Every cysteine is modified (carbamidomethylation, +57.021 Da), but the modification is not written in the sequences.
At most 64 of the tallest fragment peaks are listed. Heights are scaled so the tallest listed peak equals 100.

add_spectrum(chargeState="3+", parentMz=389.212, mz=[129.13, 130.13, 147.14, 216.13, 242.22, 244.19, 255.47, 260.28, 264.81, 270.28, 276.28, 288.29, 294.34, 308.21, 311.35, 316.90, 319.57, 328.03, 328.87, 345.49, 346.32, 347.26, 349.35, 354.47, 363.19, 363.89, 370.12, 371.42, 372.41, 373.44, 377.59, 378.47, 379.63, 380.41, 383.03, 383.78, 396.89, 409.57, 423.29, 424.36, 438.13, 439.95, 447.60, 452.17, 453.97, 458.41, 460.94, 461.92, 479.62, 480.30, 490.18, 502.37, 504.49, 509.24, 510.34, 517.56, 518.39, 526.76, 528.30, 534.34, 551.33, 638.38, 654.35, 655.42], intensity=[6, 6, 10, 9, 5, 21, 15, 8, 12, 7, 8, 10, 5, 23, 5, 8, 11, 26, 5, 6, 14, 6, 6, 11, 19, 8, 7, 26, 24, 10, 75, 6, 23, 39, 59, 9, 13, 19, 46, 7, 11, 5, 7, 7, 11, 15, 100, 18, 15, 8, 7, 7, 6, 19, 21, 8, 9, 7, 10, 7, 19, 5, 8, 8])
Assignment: IREESQYLK (confidence 99%)
Intensity explained: 22%; Cleavages seen: 7 of 8; Measured neutral mass: 1164.614 Da
Identified fragments: 129.13 (y1-H2O) | 130.13 (y1-NH3) | 147.14 (y1) | 260.28 (y2) | 264.81 (b4 2+) | 270.28 (b2) | 276.28 (y4 2+) | 308.21 (b5 2+) | 319.57 (y5 2+) | 423.29 (y3) | 424.36 (y3 isotope) | 453.97 (b7 2+) | 510.34 (b8 2+ or b4-H2O) | 526.76 (y8 2+) | 528.30 (b4) | 551.33 (y4) | 638.38 (y5)

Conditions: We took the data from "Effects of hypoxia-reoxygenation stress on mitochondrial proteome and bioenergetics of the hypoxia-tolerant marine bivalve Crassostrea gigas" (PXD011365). The sample is from Magallana gigas. Sample details: material: gill mitochondria; extract: phosphoprotein-enriched mitochondrial proteins. The protease used was trypsin. Expect fragment mass errors of up to 0.5 m/z.